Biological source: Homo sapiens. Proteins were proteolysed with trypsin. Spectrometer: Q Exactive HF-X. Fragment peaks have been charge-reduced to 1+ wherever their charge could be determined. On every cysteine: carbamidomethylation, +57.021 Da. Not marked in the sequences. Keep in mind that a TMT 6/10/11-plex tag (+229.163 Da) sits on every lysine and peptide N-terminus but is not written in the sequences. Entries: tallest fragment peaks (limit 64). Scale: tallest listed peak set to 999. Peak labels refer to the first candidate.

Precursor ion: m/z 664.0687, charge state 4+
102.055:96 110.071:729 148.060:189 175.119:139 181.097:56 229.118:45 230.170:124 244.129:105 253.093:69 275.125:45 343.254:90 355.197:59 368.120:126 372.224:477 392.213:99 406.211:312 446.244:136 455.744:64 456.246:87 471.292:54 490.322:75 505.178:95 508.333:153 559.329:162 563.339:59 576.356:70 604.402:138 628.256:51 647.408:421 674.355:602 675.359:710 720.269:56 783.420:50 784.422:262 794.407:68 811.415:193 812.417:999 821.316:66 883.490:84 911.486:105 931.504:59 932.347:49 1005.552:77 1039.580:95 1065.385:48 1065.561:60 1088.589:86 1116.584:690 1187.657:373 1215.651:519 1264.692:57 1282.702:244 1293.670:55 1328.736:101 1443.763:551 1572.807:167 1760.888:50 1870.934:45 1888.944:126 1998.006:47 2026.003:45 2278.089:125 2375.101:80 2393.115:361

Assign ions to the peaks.
148.060 [y1], 628.256 [y5], 559.329 [b3], 931.504 [b6], 1116.584 [b8], 1215.651 [b9], 1328.736 [b10], 1443.763 [b11], 1572.807 [b12], 1760.888 [b14], 1888.944 [b15], 2026.003 [b16], 2278.089 [b18], 2393.115 [b19], 1870.934 [b15-H2O], 2375.101 [b19-H2O], 1088.589 [a8], 1187.657 [a9], 1998.006 [a16], 368.120 [int(HDD)], 456.246 [int(QVIN(deam))], 505.178 [int(HHDD)], 102.055 [imm(E)], 110.071 [imm(H)], 230.170 [tag ion]

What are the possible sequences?
TVETRDGQVIN(deam)ETSQHHDDLE (almost certain)

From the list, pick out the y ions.
y1 and y5.

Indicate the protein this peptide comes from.
Vimentin (VIM, P08670), residues 446 to 466.